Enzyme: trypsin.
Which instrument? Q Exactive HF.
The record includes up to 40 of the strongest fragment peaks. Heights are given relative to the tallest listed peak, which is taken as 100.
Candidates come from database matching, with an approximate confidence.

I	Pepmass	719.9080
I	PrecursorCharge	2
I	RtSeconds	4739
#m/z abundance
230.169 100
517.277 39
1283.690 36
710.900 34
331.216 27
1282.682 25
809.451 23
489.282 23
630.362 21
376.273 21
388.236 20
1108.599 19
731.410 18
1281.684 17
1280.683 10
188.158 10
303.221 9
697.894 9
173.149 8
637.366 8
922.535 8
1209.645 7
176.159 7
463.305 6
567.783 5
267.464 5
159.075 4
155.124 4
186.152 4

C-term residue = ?
K (lysine).

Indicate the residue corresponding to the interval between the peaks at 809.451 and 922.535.
Measured gap 113.084 versus residue mass 113.084: a match to leucine or isoleucine (L/I).

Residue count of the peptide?
Residues: 10.

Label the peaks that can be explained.
376.27 y1 +K[TMT6plex] | 463.31 y2 +S | 637.37 y4 +SS | 809.45 y6 +TA | 922.54 y7 +I | 1108.60 y9 +GE | 331.22 b1 +[TMT6plex]-T | 388.24 b2 +G | 517.28 b3 +E | 630.36 b4 +I | 731.41 b5 +T | 303.22 a1 | 489.28 a3 | 710.90 precursor-H2O^2 | 159.08 internal-AS | 230.17 whole tag

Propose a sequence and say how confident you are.
[TMT6plex]-TGEITASSSK[TMT6plex]
Match confidence: high

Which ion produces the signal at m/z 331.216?
The ion at m/z 331.216 is b1, corresponding to the first residue (T), charge 1+.

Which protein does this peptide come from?
Nuclear protein localization protein 4 homolog (Nploc4, P60670, Mus musculus), residues 53 to 62; it is shared, with other genes numbering 1.

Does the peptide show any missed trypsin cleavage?
No, none.

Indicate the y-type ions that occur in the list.
y1, y2, y4, y6, y7 and y9.